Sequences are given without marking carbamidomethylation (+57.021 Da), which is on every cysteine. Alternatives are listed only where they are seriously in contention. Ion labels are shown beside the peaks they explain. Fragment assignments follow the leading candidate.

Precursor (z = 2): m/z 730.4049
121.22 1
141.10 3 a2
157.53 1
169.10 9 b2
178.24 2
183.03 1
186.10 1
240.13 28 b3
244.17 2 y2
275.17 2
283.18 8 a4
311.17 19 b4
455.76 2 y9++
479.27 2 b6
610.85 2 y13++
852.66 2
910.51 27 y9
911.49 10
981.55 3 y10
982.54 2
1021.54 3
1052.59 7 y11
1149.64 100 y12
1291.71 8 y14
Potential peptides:
1. APAAPAAPASRPSAPK 0.90
Calculated mass: 1458.7943 Da
Precursor mass error: +0.6 ppm
Share of listed intensity explained: 89%
Backbone bonds with an ion: 7 of 15
Organism: Trichoplusia ni
Observed mass: 1458.795 Da

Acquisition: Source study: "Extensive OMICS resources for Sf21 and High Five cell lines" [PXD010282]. Species in the dataset: Spodoptera frugiperda and Trichoplusia ni. Recorded for this sample: strain: High Five; material: cells; extract: tryptic peptides, high pH reversed-phase prefractionated; method: MaxQuant Andromeda peak list, HCD FTMS. Digestion of the proteins employed trypsin. Fragment m/z values are singly charged equivalents where a charge could be assigned, and as recorded otherwise.